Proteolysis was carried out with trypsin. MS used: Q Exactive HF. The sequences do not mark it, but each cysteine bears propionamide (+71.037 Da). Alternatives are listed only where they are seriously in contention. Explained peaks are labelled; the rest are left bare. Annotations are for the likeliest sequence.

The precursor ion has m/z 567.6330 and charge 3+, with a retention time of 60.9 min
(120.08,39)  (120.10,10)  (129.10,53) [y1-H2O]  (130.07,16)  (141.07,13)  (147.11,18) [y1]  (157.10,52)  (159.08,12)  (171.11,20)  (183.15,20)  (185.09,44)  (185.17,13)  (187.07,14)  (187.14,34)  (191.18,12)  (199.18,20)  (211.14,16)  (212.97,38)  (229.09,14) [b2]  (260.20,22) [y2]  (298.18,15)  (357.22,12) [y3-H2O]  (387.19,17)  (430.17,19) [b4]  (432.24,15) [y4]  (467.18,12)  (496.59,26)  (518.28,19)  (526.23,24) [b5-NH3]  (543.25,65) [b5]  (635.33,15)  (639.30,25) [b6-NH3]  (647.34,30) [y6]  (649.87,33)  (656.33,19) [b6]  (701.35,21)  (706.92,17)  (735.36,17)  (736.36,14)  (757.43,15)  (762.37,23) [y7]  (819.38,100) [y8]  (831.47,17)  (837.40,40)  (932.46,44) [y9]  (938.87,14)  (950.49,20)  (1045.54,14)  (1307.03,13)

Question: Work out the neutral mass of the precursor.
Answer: The neutral mass is 1699.877 Da, from (m/z − 1.00728) × 3.

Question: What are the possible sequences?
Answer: NNSNIILLGDSQGDLK
ID confidence: 0.99

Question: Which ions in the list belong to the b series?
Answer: b2, b4, b5 and b6.

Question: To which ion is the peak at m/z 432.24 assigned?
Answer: The ion y4 accounts for m/z 432.24: the last 4 residues (GDLK), charge 1+.

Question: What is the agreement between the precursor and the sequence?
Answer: Expected m/z 567.6320; deviation +1.8 ppm.